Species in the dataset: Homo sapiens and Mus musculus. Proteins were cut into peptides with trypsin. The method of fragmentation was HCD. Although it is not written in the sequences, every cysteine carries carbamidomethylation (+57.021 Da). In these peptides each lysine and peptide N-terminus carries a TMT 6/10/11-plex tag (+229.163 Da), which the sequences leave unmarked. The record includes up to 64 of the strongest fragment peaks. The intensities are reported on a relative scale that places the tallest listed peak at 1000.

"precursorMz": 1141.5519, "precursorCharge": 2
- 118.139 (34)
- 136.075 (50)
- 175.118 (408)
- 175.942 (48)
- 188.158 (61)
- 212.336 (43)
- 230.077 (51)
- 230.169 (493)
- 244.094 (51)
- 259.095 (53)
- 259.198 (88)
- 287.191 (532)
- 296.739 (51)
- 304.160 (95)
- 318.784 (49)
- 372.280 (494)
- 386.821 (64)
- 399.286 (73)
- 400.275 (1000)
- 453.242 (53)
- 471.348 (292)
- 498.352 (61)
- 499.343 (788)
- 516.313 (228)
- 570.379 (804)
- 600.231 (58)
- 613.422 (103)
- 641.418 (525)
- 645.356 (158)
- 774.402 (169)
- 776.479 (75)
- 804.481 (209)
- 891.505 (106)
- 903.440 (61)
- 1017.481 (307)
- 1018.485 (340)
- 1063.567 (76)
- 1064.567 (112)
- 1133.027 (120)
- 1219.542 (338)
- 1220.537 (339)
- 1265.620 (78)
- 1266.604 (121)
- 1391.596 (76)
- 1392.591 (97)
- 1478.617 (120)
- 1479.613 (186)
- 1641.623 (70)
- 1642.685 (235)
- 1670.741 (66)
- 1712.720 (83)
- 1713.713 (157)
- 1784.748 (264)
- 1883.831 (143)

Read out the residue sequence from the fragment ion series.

The precursor has m/z 1141.5519 and charge 2+, which gives a neutral mass of 2281.089 Da.

With water plus a proton (19.018) as the starting point, the y ladder from the C-terminus reads:
y1 175.118: +156.100 = R
y2 304.160: +129.042 = E
y4 516.313: +212.153 = a gap that could be L/I + V
y5 645.356: +129.043 = E
y6 774.402: +129.046 = E
y7 903.440: +129.038 = E
y8 1017.481: +114.041 = N
y10 1219.542: +202.061 = a gap that could be A + M, or D + S
y12 1391.596: +172.054 = a gap that could be D + G
y13 1478.617: +87.021 = S
y15 1712.720: +234.103 = a gap that could be A + Y, or F + S, or H + P
From the final y ion to the whole peptide (MH+): 569.38 = an unassigned stretch

The b ions, taken from the N-terminus, build up from a proton (1.007):
b1 287.191: +286.184 = G with the terminal +229.16
b2 400.275: +113.084 = L/I
b3 499.343: +99.068 = V
b4 570.379: +71.036 = A
b5 641.418: +71.039 = A
b6 804.481: +163.063 = Y
b7 891.505: +87.024 = S
b9 1063.567: +172.062 = a gap that could be D + G
b11 1265.620: +202.053 = a gap that could be D + S

From these steps alone: GLVAAYS<gap 172.062><gap 202.053>NEEE<gap 212.153>ER. L stands for leucine or isoleucine, which have the same mass.

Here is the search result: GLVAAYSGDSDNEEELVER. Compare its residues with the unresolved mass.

GD weighs 172.048, for the gap of 172.062.
SD weighs 202.059, for the gap of 202.053.
LV weighs 212.152, for the gap of 212.153.
Calculated mass 2281.091 Da; observed 2281.089 Da.

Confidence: 99%
Annotated peaks:
136.075: imm(Y)
175.118: y1
230.077: int(DN)
230.169: intact tag
244.094: int(NE)
259.198: a1
287.191: b1
304.160: y2
372.280: a2
400.275: b2
471.348: a3
499.343: b3
516.313: y4
570.379: b4
613.422: a5
641.418: b5
645.356: y5
774.402: y6
804.481: b6
891.505: b7
903.440: y7
1017.481: y8
1018.485: y8 13C
1063.567: b9
1219.542: y10
1220.537: y10 13C
1265.620: b11
1391.596: y12
1392.591: y12 13C
1478.617: y13
1479.613: y13 13C
1712.720: y15
1713.713: y15 13C